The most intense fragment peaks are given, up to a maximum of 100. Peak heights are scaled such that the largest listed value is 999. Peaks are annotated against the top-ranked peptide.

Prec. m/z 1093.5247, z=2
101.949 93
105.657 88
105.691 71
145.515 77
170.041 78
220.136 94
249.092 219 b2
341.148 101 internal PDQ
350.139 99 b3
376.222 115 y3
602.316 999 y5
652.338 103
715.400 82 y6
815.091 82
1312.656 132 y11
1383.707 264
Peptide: TM[+15.9949]TPDQIAAYESFIPETQK
Probability correct: 0.90
Elemental formula: C96H148N22O34S | Theoretical neutral mass: 2185.0249 Da | Matched intensity: 65% | Neutral mass: 2185.035 Da

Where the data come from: The specimen is from Saccharomyces cerevisiae. The sample: material: mitochondria; genotype: wild type; method: Orbitrap Exploris 480, DDA positive mode. Enzyme used for proteolysis: trypsin. Fragmentation type: HCD.